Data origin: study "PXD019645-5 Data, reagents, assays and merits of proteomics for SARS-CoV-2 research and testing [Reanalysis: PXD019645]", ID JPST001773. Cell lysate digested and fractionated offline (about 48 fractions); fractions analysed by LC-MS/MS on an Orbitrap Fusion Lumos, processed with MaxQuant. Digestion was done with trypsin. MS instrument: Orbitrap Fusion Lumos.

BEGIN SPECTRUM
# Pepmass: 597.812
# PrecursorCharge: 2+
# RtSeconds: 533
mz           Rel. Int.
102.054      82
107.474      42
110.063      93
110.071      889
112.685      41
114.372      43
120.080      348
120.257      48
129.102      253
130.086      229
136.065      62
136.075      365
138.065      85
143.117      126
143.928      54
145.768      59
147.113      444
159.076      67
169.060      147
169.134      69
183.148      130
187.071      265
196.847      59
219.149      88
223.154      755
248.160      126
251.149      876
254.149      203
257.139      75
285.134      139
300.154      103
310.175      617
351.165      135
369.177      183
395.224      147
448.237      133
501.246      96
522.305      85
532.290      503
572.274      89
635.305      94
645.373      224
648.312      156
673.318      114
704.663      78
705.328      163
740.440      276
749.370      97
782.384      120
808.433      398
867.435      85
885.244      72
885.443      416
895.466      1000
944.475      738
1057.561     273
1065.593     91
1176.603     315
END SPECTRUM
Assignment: EGISYLHFTK, 99%
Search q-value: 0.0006 | Order taken from the database: E1-G2
Annotated peaks: 147.113: y1, 248.160: y2, 395.224: y3, 532.290: y4, 645.373: y5, 808.433: y6, 895.466: y7, 448.237: y7^2, 187.071: b2, 300.154: b3, 129.102: y1-H2O, 130.086: y1-NH3, 169.060: b2-H2O, 369.177: b4-H2O, 782.384: b7-H2O, 102.054: a1, 159.076: a2, 223.154: LH-CO internal, 251.149: LH internal, 257.139: HF-CO internal, 285.134: HF internal, 501.246: SYLH internal, 110.071: Imm-H, 120.080: Imm-F, 136.075: Imm-Y